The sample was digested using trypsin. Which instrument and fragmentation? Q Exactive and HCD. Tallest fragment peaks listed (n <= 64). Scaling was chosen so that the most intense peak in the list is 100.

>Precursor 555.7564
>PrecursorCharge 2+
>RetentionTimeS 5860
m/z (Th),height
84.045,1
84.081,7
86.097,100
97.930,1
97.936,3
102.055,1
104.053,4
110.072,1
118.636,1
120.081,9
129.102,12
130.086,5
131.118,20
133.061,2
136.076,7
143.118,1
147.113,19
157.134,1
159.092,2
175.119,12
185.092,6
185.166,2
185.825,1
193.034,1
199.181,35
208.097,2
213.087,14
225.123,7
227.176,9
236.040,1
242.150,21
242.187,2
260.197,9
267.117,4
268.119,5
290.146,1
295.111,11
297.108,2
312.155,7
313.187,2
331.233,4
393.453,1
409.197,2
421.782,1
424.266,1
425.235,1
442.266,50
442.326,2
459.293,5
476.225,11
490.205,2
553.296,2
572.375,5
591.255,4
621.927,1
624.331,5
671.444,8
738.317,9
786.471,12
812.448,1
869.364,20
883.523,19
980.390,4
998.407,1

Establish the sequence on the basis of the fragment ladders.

For the precursor at m/z 555.7564 in charge state 2+, the neutral mass is 1109.498 Da.

y ions, from the C-terminus, starting at water plus a proton (19.018):
y1 175.119: +156.101 = R
y2 290.146: +115.027 = D
y3 476.225: +186.079 = W
y4 591.255: +115.030 = D
y5 738.317: +147.062 = F
y6 869.364: +131.047 = M
MH+ - last y ion: 241.14 = a mass that would fit L/I + Q

Putting the steps together: [241.14]MFDWDR. This is not a full sequence.

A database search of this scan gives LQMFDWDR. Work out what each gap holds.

LQ weighs 241.143, for the gap of 241.14.
The peptide's calculated mass is 1109.496 Da.

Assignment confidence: 0.99
Fragment annotation: 175.119 is y1, 290.146 is y2, 476.225 is y3, 591.255 is y4, 738.317 is y5, 869.364 is y6, 242.150 is b2, 980.390 is y7-NH3, 490.205 is y7-H2O++, 225.123 is b2-NH3, 84.045 is imm. Q-NH3, 86.097 is imm. L/I, 104.053 is imm. M, 120.081 is imm. F, 159.092 is imm. W